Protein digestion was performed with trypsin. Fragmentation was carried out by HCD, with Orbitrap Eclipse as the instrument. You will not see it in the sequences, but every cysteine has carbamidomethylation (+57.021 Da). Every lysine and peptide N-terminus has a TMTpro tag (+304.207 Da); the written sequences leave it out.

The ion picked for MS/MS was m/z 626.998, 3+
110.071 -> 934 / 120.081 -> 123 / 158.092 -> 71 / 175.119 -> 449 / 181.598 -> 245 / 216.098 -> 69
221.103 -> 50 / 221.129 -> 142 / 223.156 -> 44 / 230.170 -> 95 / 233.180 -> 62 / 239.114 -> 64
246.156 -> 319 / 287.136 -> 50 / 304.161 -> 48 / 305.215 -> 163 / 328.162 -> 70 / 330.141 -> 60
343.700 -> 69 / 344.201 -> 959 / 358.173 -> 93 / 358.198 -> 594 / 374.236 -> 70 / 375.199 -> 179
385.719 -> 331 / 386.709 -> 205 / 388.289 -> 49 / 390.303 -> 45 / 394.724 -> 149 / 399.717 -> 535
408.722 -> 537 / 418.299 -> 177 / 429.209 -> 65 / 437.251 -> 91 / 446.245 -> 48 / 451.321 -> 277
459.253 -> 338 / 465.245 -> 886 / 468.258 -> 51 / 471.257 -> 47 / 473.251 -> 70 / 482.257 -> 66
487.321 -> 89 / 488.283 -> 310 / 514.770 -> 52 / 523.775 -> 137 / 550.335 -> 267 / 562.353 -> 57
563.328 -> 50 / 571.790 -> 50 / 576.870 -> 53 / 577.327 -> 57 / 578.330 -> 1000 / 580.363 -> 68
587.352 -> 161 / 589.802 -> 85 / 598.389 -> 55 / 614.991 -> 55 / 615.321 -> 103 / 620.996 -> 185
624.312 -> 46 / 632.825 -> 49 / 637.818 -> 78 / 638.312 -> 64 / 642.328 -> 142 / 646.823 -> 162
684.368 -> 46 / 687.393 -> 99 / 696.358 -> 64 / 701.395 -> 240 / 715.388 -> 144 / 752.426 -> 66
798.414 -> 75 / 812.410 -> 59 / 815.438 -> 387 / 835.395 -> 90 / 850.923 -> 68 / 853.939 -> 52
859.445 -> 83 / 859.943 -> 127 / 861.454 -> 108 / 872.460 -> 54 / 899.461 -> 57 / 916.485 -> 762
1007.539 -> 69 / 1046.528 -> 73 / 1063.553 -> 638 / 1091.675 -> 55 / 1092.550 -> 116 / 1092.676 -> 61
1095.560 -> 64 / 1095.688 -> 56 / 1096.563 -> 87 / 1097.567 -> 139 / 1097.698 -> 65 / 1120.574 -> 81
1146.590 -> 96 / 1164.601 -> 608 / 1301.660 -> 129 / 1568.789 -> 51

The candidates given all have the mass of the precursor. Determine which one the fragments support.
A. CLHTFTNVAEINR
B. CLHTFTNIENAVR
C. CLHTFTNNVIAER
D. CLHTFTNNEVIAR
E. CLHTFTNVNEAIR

Pick C, CLHTFTNNVIAER.

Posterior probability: 0.99
Peak labels: {"110.071": "imm(H)", "120.081": "imm(F)", "158.092": "y(1)-NH3", "175.119": "y(1)", "216.098": "int. TN", "221.103": "int. HT-H2O", "239.114": "int. HT", "287.136": "y(2)-NH3", "304.161": "y(2)", "305.215": "tag ion", "328.162": "int. NNV", "330.141": "int. TNN", "358.173": "y(3)-NH3", "358.198": "b(3)^2+", "375.199": "y(3)", "399.717": "b(4)-H2O^2+", "408.722": "b(4)^2+", "429.209": "int. TNNV", "437.251": "a(1)", "465.245": "b(1)", "471.257": "y(4)-NH3", "473.251": "b(5)-H2O^2+", "482.257": "b(5)^2+", "488.283": "y(4)", "523.775": "b(6)-H2O^2+", "550.335": "a(2)", "578.330": "b(2)", "587.352": "y(5)", "589.802": "b(7)^2+", "620.996": "prec-H2O^3+", "637.818": "b(8)-H2O^2+", "638.312": "b(8)-NH3^2+", "642.328": "y(11)-H2O^2+", "646.823": "b(8)^2+", "684.368": "y(6)-NH3", "687.393": "a(3)", "696.358": "b(9)^2+", "701.395": "y(6)", "715.388": "b(3)", "815.438": "y(7)", "899.461": "y(8)-NH3", "916.485": "y(8)", "1063.553": "y(9)", "1146.590": "y(10)-H2O", "1164.601": "y(10)", "1301.660": "y(11)"}